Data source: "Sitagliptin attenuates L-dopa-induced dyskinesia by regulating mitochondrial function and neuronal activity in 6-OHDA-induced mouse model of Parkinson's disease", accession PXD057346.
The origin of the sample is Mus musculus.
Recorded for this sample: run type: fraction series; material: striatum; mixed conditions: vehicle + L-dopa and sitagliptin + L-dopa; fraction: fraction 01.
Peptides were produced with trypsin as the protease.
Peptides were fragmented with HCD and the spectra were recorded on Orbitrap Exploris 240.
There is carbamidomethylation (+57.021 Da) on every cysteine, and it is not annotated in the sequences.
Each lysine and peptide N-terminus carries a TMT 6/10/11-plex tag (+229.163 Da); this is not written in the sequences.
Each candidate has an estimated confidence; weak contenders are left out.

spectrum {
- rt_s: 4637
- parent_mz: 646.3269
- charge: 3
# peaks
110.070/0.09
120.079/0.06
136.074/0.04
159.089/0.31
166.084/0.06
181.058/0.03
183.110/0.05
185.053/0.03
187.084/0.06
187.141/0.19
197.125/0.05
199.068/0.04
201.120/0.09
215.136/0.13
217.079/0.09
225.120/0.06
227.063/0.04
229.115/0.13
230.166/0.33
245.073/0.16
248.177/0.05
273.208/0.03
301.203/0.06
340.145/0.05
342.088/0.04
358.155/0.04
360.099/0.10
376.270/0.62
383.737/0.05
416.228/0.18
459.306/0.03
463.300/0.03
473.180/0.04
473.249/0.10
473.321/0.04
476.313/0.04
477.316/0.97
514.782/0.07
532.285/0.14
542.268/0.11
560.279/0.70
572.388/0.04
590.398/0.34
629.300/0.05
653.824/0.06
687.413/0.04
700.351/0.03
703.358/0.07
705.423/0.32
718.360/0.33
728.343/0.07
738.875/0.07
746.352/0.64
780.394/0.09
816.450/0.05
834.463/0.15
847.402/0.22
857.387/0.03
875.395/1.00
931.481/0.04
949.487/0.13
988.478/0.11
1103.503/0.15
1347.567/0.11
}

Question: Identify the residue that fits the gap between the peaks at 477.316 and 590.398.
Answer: Here the gap is 113.082, a match for leucine or isoleucine (L/I) with its residue mass of 113.084.

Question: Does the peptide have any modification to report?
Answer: Yes. The peptide carries the following: deamidation on N2.

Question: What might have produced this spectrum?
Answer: AN[Deamidated]GSWELDEDLTK
Posterior probability: 99%

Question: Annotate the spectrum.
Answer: [(376.27, "y1"), (477.32, "y2"), (590.40, "y3"), (705.42, "y4"), (834.46, "y5"), (949.49, "y6"), (301.20, "b1"), (416.23, "b2"), (473.25, "b3"), (560.28, "b4"), (746.35, "b5"), (875.40, "b6"), (988.48, "b7"), (1103.50, "b8"), (1347.57, "b10"), (459.31, "y2-H2O"), (572.39, "y3-H2O"), (687.41, "y4-H2O"), (816.45, "y5-H2O"), (931.48, "y6-H2O"), (542.27, "b4-H2O"), (728.34, "b5-H2O"), (857.39, "b6-H2O"), (273.21, "a1"), (532.29, "a4"), (718.36, "a5"), (847.40, "a6"), (187.14, "internal-LT-CO"), (197.13, "internal-LT-H2O"), (201.12, "internal-LD-CO"), (215.14, "internal-LT"), (217.08, "internal-DE-CO"), (227.06, "internal-DE-H2O"), (229.12, "internal-LD"), (245.07, "internal-DE"), (340.15, "internal-ELD-H2O"), (342.09, "internal-DED-H2O"), (358.16, "internal-ELD"), (360.10, "internal-DED"), (473.18, "internal-LDED"), (159.09, "immonium W"), (230.17, "whole tag")]

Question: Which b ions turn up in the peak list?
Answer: b1, b2, b3, b4, b5, b6, b7, b8 and b10.